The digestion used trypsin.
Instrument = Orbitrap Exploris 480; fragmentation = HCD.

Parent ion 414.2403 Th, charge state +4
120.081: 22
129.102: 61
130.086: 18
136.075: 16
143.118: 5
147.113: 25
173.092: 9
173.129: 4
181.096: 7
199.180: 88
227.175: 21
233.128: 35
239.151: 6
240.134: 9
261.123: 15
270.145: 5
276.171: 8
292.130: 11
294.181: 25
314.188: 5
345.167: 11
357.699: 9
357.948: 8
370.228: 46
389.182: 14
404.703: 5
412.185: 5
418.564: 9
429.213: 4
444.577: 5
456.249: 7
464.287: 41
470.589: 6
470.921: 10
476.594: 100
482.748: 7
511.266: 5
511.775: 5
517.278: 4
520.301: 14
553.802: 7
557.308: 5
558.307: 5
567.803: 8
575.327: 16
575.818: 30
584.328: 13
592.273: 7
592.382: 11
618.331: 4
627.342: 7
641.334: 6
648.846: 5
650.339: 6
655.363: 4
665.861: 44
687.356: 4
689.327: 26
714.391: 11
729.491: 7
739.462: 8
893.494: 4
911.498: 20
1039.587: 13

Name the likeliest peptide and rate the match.
LLPYQKGDFKGIFK
Reliability: high, 99%

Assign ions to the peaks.
120.081 = imm F | 129.102 = y1-H2O | 130.086 = y1-NH3 | 136.075 = imm Y | 147.113 = y1 | 199.180 = a2 | 227.175 = b2 | 233.128 = int(PY-CO) | 261.123 = int(PY) | 276.171 = y2-H2O | 292.130 = int(YQ) | 294.181 = y2 | 357.699 = y12++++ | 357.948 = y12++++ M+1 | 370.228 = y6++ | 389.182 = int(PYQ) | 456.249 = y8++ | 464.287 = y4 | 476.594 = y12+++ | 517.278 = int(PYQK) | 520.301 = y9++ | 575.327 = y10-H2O++ | 575.818 = y10-NH3++ | 584.328 = y10++ | 592.382 = y5 | 665.861 = y11++ | 689.327 = int(PYQKGD) | 714.391 = y12++ | 893.494 = y8-H2O | 911.498 = y8 | 1039.587 = y9